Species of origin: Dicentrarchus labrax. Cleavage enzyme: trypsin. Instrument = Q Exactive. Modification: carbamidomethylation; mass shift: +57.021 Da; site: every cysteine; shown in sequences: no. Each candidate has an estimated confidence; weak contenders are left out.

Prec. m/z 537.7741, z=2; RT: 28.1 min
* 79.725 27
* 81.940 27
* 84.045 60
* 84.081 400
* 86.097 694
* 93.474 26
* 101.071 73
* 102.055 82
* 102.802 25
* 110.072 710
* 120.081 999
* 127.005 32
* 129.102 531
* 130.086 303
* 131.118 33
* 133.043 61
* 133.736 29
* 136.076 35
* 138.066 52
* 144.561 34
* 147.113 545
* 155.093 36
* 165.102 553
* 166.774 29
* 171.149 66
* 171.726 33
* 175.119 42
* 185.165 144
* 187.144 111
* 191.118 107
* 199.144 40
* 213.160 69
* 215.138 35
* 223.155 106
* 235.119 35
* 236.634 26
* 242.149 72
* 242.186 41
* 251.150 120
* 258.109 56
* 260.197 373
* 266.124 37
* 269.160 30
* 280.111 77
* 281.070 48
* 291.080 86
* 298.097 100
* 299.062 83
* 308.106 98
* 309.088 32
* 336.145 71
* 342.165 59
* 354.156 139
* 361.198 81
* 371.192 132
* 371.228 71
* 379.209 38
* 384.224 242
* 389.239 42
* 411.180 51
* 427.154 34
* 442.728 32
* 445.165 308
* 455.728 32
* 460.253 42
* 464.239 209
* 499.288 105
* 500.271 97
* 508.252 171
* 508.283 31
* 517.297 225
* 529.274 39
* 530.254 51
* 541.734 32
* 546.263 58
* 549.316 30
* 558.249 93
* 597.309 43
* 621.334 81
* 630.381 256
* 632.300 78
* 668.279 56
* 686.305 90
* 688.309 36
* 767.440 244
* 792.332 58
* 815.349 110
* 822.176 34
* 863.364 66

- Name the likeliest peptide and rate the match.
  {"FCHIQELK": "99%"}

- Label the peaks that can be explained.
  120.081 immonium F, 110.072 immonium H, 86.097 immonium L/I, 147.113 y1+, 129.102 y1-H2O+, 84.081 immonium K-NH3, 260.197 y2+, 445.165 b3+, 130.086 y1-NH3+, 630.381 y5+, 767.440 y6+, 384.224 y6++, 517.297 y4+, 464.239 y7++, 508.252 int. HIQE, 371.192 int. IQE, 251.150 int. HI, 815.349 b6+, 223.155 int. HI-CO, 499.288 y4-H2O+, 298.097 int. CH, 308.106 b2+, 500.271 y4-NH3+, 558.249 b4+, 686.305 b5+, 102.055 immonium E, 280.111 a2+, 101.071 immonium Q, 242.149 int. IQ, 371.228 y3-H2O+, 133.043 immonium C(cam), 84.045 immonium E-H2O, 258.109 int. QE, 411.180 int. CHI, 530.254 a4+, 389.239 y3+, 242.186 y2-H2O+, 379.209 int. HIQ, 427.154 b3-H2O+, 455.728 y7-NH3++